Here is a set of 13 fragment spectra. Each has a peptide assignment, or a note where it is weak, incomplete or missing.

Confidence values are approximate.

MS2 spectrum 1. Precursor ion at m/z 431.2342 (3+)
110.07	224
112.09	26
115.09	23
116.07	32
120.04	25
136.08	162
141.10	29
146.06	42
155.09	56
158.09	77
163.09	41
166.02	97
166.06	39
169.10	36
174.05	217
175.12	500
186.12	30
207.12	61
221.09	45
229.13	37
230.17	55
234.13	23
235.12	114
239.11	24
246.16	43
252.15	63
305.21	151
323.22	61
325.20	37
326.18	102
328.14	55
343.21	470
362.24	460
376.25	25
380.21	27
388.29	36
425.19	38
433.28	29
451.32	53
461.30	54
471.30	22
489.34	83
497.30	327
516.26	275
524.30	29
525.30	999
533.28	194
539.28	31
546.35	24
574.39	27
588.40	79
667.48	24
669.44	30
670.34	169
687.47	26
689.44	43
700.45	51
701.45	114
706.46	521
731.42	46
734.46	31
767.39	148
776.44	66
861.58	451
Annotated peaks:
| m/z | ion |
|---|---|
| 175.12 | y1 |
| 246.16 | y2 |
| 343.21 | y3 |
| 533.28 | y4 |
| 670.34 | y5 |
| 767.39 | y6 |
| 362.24 | b1 |
| 525.30 | b2 |
| 380.21 | b4++ |
| 158.09 | y1-NH3 |
| 229.13 | y2-NH3 |
| 325.20 | y3-H2O |
| 326.18 | y3-NH3 |
| 516.26 | y4-NH3 |
| 497.30 | a2 |
| 141.10 | int PA-CO |
| 169.10 | int PA |
| 207.12 | int PH-CO |
| 235.12 | int PH |
| 328.14 | int HW(kyn) |
| 425.19 | int PHW(kyn) |
| 110.07 | H immonium |
| 112.09 | R-NH3 immonium |
| 136.08 | Y immonium |
| 305.21 | tag ion |
Ranked matches:
  (tmtpro)-GYPHW(kyn)PAR: probable

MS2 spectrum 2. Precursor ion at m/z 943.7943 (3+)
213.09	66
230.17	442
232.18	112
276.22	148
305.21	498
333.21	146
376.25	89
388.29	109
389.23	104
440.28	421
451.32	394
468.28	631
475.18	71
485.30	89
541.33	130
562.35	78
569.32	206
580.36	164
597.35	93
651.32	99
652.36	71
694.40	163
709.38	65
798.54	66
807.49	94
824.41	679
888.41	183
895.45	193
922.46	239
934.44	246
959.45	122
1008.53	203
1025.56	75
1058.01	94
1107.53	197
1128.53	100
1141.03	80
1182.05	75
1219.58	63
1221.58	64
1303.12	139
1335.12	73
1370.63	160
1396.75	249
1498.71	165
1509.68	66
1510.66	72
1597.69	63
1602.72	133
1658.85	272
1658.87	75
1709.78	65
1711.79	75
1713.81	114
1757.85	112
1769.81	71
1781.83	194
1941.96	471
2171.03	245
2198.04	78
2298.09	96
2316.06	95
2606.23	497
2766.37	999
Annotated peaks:
| m/z | ion |
|---|---|
| 451.32 | y1 |
| 580.36 | y2 |
| 694.40 | y3 |
| 807.49 | y4 |
| 1025.56 | y5 |
| 1396.75 | y8 |
| 1658.85 | y10 |
| 1941.96 | y13 |
| 468.28 | b1 |
| 569.32 | b2 |
| 888.41 | b5 |
| 959.45 | b6 |
| 562.35 | y2-H2O |
| 1008.53 | y5-NH3 |
| 2298.09 | y17-CH4SO |
| 652.36 | b3-CH4SO |
| 709.38 | b4-CH4SO |
| 824.41 | b5-CH4SO |
| 895.45 | b6-CH4SO |
| 1107.53 | b8-CH4SO |
| 440.28 | a1 |
| 541.33 | a2 |
| 922.46 | prec-CH4SO+++ |
| 475.18 | int PDFD |
| 305.21 | tag ion |
Ranked matches:
  (tmtpro)-YTM(ox)GDAPDFDRSQW(diox)LNEK(tmtpro): probable

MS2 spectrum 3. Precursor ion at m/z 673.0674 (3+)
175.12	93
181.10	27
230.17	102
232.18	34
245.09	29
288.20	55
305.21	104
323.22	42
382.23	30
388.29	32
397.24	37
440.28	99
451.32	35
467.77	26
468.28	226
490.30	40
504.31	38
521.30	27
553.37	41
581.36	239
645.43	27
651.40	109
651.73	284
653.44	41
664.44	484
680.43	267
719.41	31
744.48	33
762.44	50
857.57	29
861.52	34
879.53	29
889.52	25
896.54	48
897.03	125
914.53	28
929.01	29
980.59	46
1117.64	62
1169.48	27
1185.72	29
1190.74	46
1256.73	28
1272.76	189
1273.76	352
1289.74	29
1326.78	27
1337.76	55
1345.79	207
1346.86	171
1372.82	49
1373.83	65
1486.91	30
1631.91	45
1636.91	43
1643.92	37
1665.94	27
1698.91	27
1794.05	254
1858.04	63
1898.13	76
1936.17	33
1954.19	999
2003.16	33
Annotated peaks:
| m/z | ion |
|---|---|
| 175.12 | y1 |
| 664.44 | y3 |
| 490.30 | y6++ |
| 468.28 | b1 |
| 581.36 | b2 |
| 680.43 | b3 |
| 762.44 | y4-NH3 |
| 440.28 | a1 |
| 553.37 | a2 |
| 305.21 | tag ion |
Ranked matches:
  (tmtpro)-YIVP(ox)MITVDGK(tmtpro)R as its M+1 isotope: possible
  (tmtpro)-YIVPM(ox)ITVDGK(tmtpro)R as its M+1 isotope: possible
Too few site-determining ions to place the modification firmly.
Protein match: Aldo-keto reductase family 1 member A1 (Akr1a1, Q9JII6); Organism: Mus musculus

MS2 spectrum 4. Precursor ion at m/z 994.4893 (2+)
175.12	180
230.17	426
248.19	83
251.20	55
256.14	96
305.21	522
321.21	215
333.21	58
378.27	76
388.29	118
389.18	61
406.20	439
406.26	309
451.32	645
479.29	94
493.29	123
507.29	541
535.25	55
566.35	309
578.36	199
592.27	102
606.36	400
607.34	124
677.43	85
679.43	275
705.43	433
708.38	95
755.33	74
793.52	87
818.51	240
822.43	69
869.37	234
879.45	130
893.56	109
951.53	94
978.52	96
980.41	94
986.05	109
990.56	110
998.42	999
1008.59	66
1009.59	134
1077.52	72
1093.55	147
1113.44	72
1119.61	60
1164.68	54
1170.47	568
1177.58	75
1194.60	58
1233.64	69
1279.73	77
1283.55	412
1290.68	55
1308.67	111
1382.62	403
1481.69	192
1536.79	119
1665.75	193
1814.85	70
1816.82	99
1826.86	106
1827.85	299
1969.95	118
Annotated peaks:
| m/z | ion |
|---|---|
| 175.12 | y1 |
| 406.20 | y4 |
| 535.25 | y5 |
| 592.27 | y6 |
| 755.33 | y7 |
| 869.37 | y8 |
| 998.42 | y9 |
| 1113.44 | y10 |
| 1170.47 | y11 |
| 1283.55 | y12 |
| 1382.62 | y13 |
| 1481.69 | y14 |
| 507.29 | b1 |
| 606.36 | b2 |
| 705.43 | b3 |
| 818.51 | b4 |
| 990.56 | b6 |
| 1119.61 | b7 |
| 1233.64 | b8 |
| 389.18 | y4-NH3 |
| 980.41 | y9-H2O |
| 479.29 | a1 |
| 578.36 | a2 |
| 677.43 | a3 |
| 305.21 | tag ion |
Ranked matches:
  (tmtpro)-W(ox)VVIGDENYGEGSSR: probable
Protein match: Aconitate hydratase, mitochondrial (Aco2, Q99KI0); Organism: Mus musculus

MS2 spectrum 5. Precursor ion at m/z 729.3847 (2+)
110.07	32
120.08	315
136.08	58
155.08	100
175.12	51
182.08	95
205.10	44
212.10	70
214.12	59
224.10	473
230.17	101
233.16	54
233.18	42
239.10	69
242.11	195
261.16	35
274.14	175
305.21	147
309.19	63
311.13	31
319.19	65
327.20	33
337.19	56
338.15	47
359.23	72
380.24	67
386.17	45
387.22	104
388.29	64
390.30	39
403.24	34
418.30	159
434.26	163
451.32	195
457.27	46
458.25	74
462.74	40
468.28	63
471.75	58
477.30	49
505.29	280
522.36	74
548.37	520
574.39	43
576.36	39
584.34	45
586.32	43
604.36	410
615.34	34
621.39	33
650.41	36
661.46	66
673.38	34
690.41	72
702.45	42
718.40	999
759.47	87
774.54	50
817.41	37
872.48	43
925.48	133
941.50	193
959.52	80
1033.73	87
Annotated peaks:
| m/z | ion |
|---|---|
| 182.08 | y1 |
| 239.10 | y2 |
| 386.17 | y3 |
| 434.26 | b1 |
| 505.29 | b2 |
| 604.36 | b3 |
| 718.40 | b4 |
| 872.48 | b6 |
| 959.52 | b7 |
| 941.50 | b7-H2O |
| 477.30 | a2 |
| 576.36 | a3 |
| 690.41 | a4 |
| 224.10 | int PGS-H2O |
| 242.11 | int PGS |
| 120.08 | F immonium |
| 136.08 | Y immonium |
| 305.21 | tag ion |
Ranked matches:
  (tmtpro)-EAVNPGSLFGY: confident

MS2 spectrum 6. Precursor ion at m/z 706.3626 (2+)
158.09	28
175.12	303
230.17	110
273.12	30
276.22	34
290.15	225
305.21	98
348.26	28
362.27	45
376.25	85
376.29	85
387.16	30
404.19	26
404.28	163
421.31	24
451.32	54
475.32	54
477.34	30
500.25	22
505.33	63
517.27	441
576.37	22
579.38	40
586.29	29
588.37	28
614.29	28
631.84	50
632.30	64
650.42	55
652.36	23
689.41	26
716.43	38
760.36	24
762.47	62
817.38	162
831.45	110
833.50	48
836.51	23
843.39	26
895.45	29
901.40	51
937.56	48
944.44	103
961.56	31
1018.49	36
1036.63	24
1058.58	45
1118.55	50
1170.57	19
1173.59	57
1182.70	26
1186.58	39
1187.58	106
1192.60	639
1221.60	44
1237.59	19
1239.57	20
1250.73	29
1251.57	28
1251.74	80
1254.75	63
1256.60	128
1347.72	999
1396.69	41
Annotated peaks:
| m/z | ion |
|---|---|
| 175.12 | y1 |
| 290.15 | y2 |
| 404.19 | y3 |
| 517.27 | y4 |
| 632.30 | y5 |
| 760.36 | y6 |
| 404.28 | b1 |
| 505.33 | b2 |
| 652.36 | b3 |
| 895.45 | b5 |
| 158.09 | y1-NH3 |
| 273.12 | y2-NH3 |
| 387.16 | y3-NH3 |
| 500.25 | y4-NH3 |
| 614.29 | y5-H2O |
| 843.39 | y7-CH4SO |
| 944.44 | y8-CH4SO |
| 588.37 | b3-CH4SO |
| 716.43 | b4-CH4SO |
| 831.45 | b5-CH4SO |
| 1058.58 | b7-CH4SO |
| 376.29 | a1 |
| 477.34 | a2 |
| 305.21 | tag ion |
Ranked matches:
  (tmtpro)-VTM(ox)QN(deam)LNDR: confident

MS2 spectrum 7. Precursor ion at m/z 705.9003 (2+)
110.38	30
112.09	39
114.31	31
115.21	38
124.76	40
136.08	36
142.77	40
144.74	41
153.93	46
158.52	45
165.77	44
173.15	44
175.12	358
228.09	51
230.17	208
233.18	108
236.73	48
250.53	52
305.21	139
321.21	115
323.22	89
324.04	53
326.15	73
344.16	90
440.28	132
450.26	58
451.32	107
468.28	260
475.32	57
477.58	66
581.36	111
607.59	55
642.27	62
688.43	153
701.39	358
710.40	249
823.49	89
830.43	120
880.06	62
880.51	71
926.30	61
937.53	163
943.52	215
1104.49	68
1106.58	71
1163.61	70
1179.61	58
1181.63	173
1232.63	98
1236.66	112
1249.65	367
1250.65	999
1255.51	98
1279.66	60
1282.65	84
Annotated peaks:
| m/z | ion |
|---|---|
| 175.12 | y1 |
| 701.39 | y7 |
| 830.43 | y8 |
| 943.52 | y9 |
| 468.28 | b1 |
| 581.36 | b2 |
| 710.40 | b3 |
| 823.49 | b4 |
| 880.51 | b5 |
| 937.53 | b6 |
| 344.16 | y3-NH3 |
| 440.28 | a1 |
| 112.09 | R-NH3 immonium |
| 305.21 | tag ion |
Ranked matches:
  (tmtpro)-YLELGGLGER: likely
  (tmtpro)-YIELGGLGER: unlikely
Mass alone cannot separate the I and L versions.

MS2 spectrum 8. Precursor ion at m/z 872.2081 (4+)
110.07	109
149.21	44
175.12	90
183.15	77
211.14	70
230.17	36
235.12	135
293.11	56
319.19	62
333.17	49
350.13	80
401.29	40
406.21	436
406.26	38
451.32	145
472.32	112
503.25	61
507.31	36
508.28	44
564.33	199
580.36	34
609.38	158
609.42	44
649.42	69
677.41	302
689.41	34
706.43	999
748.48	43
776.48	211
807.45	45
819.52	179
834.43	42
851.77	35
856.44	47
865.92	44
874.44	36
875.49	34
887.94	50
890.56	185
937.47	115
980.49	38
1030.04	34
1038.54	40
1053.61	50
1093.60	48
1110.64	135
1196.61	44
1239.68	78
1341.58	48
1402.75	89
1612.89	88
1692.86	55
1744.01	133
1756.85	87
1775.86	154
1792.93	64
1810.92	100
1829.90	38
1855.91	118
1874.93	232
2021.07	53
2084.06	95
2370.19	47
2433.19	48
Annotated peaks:
| m/z | ion |
|---|---|
| 175.12 | y1 |
| 401.29 | y3 |
| 472.32 | y4 |
| 609.38 | y5 |
| 706.43 | y6 |
| 819.52 | y7 |
| 890.56 | y8 |
| 1053.61 | y9 |
| 1110.64 | y10 |
| 1239.68 | y11 |
| 1402.75 | y12 |
| 1612.89 | y14 |
| 406.26 | b1 |
| 507.31 | b2 |
| 564.33 | b3 |
| 677.41 | b4 |
| 776.48 | b5 |
| 1038.54 | b7 |
| 887.94 | b15++ |
| 937.47 | b16++ |
| 2084.06 | b18 |
| 2433.19 | b21 |
| 689.41 | y6-NH3 |
| 1756.85 | b15-H2O |
| 1855.91 | b16-H2O |
| 649.42 | a4 |
| 748.48 | a5 |
| 183.15 | int PI-CO |
| 211.14 | int PI |
| 235.12 | int PH |
| 293.11 | int YE |
| 350.13 | int YEG |
| 503.25 | int PIYE |
| 110.07 | H immonium |
Ranked matches:
  (tmtpro)-TTGIVM(ox)DS(-h2o)GDGVTHTVPIYEGYALPHAILR: possible
  (tmtpro)-TTGIVM(ox)DSGD(-h2o)GVTHTVPIYEGYALPHAILR: unlikely
  (tmtpro)-TTGIVM(ox)DSGDGVT(-h2o)HTVPIYEGYALPHAILR: unlikely
  (tmtpro)-TTGIVM(ox)DSGDGVTHT(-h2o)VPIYEGYALPHAILR: unlikely
Too few site-determining ions to place the modification firmly.

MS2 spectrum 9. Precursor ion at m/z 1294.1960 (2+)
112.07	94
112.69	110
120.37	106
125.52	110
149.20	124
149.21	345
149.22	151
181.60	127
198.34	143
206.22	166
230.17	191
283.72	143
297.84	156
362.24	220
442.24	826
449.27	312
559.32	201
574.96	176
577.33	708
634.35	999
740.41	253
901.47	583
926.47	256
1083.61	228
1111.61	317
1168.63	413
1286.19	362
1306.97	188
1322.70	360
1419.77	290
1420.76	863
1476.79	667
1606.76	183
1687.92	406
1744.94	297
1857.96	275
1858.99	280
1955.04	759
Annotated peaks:
| m/z | ion |
|---|---|
| 442.24 | y4 |
| 740.41 | y7 |
| 926.47 | y9 |
| 1322.70 | y13 |
| 1419.77 | y14 |
| 1476.79 | y15 |
| 362.24 | b1 |
| 449.27 | b2 |
| 577.33 | b3 |
| 634.35 | b4 |
| 901.47 | b7 |
| 1111.61 | b9 |
| 1168.63 | b10 |
| 559.32 | b3-H2O |
| 1083.61 | a9 |
Ranked matches:
  (tmtpro)-GSQGPP(ox)GPIGPP(ox)GLIGEQGIP(ox)GPR: unlikely

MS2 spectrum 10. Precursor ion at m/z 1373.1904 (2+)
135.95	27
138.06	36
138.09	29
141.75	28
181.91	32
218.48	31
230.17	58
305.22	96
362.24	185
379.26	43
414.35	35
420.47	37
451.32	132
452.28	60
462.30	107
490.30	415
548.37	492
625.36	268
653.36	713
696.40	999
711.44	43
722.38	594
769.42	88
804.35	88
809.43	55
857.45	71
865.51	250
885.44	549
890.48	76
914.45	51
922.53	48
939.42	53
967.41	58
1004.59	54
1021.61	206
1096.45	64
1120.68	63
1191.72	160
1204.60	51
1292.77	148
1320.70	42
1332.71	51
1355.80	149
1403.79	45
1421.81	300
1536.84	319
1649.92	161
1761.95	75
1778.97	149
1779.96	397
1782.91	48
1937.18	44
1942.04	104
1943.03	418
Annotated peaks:
| m/z | ion |
|---|---|
| 451.32 | y1 |
| 548.37 | y2 |
| 711.44 | y3 |
| 865.51 | y5 |
| 1021.61 | y6 |
| 1120.68 | y7 |
| 1191.72 | y8 |
| 1292.77 | y9 |
| 1421.81 | y10 |
| 1536.84 | y11 |
| 1649.92 | y12 |
| 1778.97 | y13 |
| 1942.04 | y14 |
| 362.24 | b1 |
| 490.30 | b2 |
| 653.36 | b3 |
| 804.35 | b4 |
| 967.41 | b5 |
| 1096.45 | b6 |
| 1004.59 | y6-NH3 |
| 1403.79 | y10-H2O |
| 462.30 | a2 |
| 625.36 | a3 |
| 939.42 | a5 |
| 305.22 | tag ion |
Ranked matches:
  [+304.2071]-GQYC[+47.9847]YELDETAVRPGYPK[+304.2071]: possible

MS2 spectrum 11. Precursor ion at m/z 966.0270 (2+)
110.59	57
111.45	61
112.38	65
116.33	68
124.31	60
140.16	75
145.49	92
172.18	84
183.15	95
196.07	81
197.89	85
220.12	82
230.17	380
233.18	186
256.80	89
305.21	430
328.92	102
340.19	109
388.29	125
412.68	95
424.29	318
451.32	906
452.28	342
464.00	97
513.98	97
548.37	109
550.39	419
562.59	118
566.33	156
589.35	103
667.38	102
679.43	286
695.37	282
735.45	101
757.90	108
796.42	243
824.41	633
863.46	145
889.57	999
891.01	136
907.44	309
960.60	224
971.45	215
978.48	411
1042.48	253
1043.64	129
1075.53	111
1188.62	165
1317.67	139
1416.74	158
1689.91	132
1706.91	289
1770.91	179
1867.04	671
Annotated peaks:
| m/z | ion |
|---|---|
| 451.32 | y1 |
| 550.39 | y2 |
| 679.43 | y3 |
| 889.57 | y5 |
| 960.60 | y6 |
| 452.28 | b1 |
| 566.33 | b2 |
| 695.37 | b3 |
| 824.41 | b4 |
| 971.45 | b5 |
| 1042.48 | b6 |
| 1043.64 | y7-CH4SO |
| 907.44 | b5-CH4SO |
| 978.48 | b6-CH4SO |
| 1188.62 | b8-CH4SO |
| 1317.67 | b9-CH4SO |
| 1416.74 | b10-CH4SO |
| 424.29 | a1 |
| 667.38 | a3 |
| 796.42 | a4 |
| 340.19 | int PIE |
| 305.21 | tag ion |
Ranked matches:
  (tmtpro)-FNEEM(ox)APIEVK(tmtpro): confident
Protein match: 3-ketoacyl-CoA thiolase, mitochondrial (Acaa2, Q8BWT1); Organism: Mus musculus

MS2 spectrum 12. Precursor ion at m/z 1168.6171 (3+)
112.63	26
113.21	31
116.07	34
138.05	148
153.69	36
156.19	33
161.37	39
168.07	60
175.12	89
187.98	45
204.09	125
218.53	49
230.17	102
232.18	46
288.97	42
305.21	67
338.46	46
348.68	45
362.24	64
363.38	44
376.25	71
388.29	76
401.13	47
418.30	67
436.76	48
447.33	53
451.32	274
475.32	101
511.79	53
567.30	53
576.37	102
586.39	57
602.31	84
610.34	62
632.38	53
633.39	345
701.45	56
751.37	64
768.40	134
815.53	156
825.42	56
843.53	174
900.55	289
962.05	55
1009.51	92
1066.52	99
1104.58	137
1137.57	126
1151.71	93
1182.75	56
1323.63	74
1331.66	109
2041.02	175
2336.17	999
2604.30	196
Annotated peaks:
| m/z | ion |
|---|---|
| 175.12 | y1 |
| 768.40 | y8 |
| 825.42 | y9 |
| 1009.51 | y11 |
| 1066.52 | y12 |
| 1137.57 | y13 |
| 1323.63 | y15 |
| 2041.02 | y19 |
| 2604.30 | y26 |
| 362.24 | b1 |
| 475.32 | b2 |
| 576.37 | b3 |
| 633.39 | b4 |
| 843.53 | b6 |
| 900.55 | b7 |
| 751.37 | y8-NH3 |
| 447.33 | a2 |
| 815.53 | a6 |
| 305.21 | tag ion |
Ranked matches:
  (tmtpro)-GLTGPIGPP(ox)GPAGAP(ox)GDK(tmtpro)GEAGPSGPP(ox)GPTGAR: unlikely

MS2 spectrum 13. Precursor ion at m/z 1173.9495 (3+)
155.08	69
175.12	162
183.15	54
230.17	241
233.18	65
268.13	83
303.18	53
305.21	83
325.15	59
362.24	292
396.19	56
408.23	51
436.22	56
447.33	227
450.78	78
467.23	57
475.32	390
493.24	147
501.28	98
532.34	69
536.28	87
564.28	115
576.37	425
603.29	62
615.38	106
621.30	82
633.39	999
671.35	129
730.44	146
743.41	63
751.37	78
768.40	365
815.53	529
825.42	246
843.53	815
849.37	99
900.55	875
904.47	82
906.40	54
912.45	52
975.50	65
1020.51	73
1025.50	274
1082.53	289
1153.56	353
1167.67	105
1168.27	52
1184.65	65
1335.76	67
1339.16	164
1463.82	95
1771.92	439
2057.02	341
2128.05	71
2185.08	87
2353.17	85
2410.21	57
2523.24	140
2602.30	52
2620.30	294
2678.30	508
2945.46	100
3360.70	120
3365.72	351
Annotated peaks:
| m/z | ion |
|---|---|
| 175.12 | y1 |
| 303.18 | y3 |
| 501.28 | y5 |
| 671.35 | y7 |
| 768.40 | y8 |
| 825.42 | y9 |
| 912.45 | y10 |
| 1025.50 | y11 |
| 1082.53 | y12 |
| 1153.56 | y13 |
| 1771.92 | y16 |
| 2057.02 | y19 |
| 2128.05 | y20 |
| 2185.08 | y21 |
| 2353.17 | y23 |
| 2410.21 | y24 |
| 2523.24 | y25 |
| 2620.30 | y26 |
| 1339.16 | y27++ |
| 362.24 | b1 |
| 475.32 | b2 |
| 576.37 | b3 |
| 633.39 | b4 |
| 730.44 | b5 |
| 843.53 | b6 |
| 900.55 | b7 |
| 1167.67 | b10 |
| 1335.76 | b12 |
| 1463.82 | b14 |
| 751.37 | y8-NH3 |
| 2602.30 | y26-H2O |
| 615.38 | b4-H2O |
| 447.33 | a2 |
| 815.53 | a6 |
| 1168.27 | prec-NH3+++ |
| 155.08 | int GP |
| 268.13 | int GPP(ox) |
| 325.15 | int GPP(ox)G |
| 396.19 | int P(ox)GPAG |
| 436.22 | int PP(ox)GPA |
| 467.23 | int P(ox)GPAGA |
| 493.24 | int PP(ox)GPAG |
| 904.47 | int P(ox)GDK(tmtpro)GE |
| 305.21 | tag ion |
Ranked matches:
  (tmtpro)-GLTGPIGPP(ox)GPAGAP(ox)GDK(tmtpro)GEAGP(ox)SGPP(ox)GPTGAR: likely

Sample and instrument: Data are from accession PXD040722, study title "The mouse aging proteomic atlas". The sample was sourced from Mus musculus. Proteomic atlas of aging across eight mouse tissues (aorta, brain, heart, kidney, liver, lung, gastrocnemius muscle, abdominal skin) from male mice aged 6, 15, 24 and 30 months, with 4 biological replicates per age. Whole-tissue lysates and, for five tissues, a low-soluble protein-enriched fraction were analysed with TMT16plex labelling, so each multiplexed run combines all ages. Protease used: trypsin. Tandem mass spectra were obtained on Orbitrap Fusion Lumos.